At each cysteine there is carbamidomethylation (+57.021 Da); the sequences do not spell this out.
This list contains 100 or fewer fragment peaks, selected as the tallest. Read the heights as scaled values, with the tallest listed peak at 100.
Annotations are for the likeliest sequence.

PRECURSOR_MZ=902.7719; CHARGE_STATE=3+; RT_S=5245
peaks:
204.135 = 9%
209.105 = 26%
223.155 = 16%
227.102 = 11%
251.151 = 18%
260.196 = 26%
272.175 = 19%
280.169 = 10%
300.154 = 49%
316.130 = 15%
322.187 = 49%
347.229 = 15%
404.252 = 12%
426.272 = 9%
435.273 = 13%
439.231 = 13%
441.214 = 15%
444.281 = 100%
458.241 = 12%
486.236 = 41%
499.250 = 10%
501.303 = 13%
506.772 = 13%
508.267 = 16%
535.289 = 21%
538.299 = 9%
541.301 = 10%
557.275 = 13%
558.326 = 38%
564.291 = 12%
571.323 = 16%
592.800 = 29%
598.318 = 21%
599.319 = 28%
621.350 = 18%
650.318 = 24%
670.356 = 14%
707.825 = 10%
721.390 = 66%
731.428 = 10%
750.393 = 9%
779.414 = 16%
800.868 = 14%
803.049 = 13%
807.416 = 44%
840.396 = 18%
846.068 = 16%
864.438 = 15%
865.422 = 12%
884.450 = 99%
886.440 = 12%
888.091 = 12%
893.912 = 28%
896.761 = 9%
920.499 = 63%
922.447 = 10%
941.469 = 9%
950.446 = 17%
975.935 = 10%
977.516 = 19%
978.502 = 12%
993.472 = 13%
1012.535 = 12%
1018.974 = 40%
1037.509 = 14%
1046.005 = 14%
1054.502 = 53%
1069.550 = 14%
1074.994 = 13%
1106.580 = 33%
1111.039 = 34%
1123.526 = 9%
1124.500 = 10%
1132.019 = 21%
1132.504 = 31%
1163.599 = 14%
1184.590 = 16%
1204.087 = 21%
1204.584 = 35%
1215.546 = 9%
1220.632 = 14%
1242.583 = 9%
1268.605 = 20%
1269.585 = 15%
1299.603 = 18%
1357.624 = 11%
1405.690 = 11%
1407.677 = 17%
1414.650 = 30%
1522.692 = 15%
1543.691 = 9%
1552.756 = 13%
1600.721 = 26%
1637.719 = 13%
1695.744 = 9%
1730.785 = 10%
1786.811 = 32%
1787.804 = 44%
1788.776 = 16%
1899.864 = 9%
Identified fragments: nothing assigned
Likeliest peptide: unassigned

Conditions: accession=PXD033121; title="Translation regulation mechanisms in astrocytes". The sample was prepared from Mus musculus. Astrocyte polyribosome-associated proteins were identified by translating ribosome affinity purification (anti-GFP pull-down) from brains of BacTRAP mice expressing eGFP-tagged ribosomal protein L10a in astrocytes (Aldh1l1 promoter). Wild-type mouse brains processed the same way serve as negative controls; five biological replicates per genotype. Proteins were proteolysed with trypsin. The measurements used Q Exactive HF as the mass spectrometer and HCD for fragmentation.